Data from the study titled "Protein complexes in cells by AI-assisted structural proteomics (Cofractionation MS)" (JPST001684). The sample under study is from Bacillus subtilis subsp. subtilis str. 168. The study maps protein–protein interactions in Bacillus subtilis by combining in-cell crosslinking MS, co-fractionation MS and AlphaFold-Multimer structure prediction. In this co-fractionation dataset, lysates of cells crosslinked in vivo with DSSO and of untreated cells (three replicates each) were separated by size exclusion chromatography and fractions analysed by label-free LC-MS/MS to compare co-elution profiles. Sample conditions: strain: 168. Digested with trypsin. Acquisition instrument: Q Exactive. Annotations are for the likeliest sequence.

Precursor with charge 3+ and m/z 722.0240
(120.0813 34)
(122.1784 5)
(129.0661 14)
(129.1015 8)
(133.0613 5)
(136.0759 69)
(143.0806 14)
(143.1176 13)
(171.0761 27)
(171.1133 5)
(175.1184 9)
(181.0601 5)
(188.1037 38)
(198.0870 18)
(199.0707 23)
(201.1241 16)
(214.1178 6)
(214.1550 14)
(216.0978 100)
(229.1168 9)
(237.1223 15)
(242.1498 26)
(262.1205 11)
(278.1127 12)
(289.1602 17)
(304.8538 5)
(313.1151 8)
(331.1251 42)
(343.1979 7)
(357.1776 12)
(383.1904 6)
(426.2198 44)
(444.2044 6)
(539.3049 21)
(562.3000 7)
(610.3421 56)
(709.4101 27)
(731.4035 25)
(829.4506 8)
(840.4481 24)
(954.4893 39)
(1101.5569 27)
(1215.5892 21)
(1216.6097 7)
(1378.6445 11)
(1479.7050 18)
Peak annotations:
ion	m/z
y1 +R	175.1184
y2 +N	289.1602
y3 +H	426.2198
y4 +I	539.3049
y5 +A	610.3421
y6 +V	709.4101
y7 +M	840.4481
y8 +N	954.4893
y9 +F	1101.5569
y10 +N	1215.5892
y11 +Y	1378.6445
y12 +T	1479.7050
b2 +NT	216.0978
b3 +D	331.1251
b4 +L	444.2044
b2-H2O	198.0870
b2-NH3	199.0707
b3-H2O	313.1151
a2	188.1037
int. VA-CO	143.1176
int. VA	171.1133
int. DL-CO	201.1241
int. LQ-CO	214.1550
int. DL	229.1168
int. LQ	242.1498
int. YN	278.1127
int. QIT	343.1979
int. DLQ	357.1776
imm F	120.0813
imm Y	136.0759
Plausible peptides: {"NTDLQITYNFNMVAIHNR": 0.99}
Modified residues: none
Theoretical neutral mass: 2163.0531 Da
Precursor error: -1.4 ppm
Explained intensity: 82%
Protein: DNA topoisomerase 4 subunit A (parC, Q45066)
Residues: 321-338
Species: Bacillus subtilis
Observed mass: 2163.050 Da
Residues the ladder does not order: N1-T2, Q5-I6